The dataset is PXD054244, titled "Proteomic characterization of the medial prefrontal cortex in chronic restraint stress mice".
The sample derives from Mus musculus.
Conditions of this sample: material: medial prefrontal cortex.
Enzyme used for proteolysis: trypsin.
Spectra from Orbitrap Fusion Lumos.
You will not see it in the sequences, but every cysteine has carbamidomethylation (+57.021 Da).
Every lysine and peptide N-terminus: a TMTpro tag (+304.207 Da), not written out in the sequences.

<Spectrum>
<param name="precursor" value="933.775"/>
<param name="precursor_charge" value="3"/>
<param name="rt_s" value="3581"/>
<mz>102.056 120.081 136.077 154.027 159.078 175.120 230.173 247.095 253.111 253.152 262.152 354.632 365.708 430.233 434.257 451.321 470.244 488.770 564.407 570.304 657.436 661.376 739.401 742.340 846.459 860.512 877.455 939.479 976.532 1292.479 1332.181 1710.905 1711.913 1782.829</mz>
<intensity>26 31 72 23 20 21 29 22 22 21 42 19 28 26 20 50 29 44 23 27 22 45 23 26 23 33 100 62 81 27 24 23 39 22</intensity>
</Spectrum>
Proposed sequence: ENISEVYAALLGCMSDYTTDSR (confidence 0.90)
Elemental formula: C112[13C]7H188N28[15N]2O43S2; Theoretical neutral mass: 2798.3064 Da; Backbone bonds with an ion: 8 of 21; Protein's organism: Mus musculus
Explained peaks: {"102.056": "imm E", "136.077": "imm Y", "175.120": "y1+", "262.152": "y2+", "434.257": "b1+", "661.376": "b3+", "742.340": "y6+", "877.455": "b5+", "976.532": "b6+", "1292.479": "y11+"}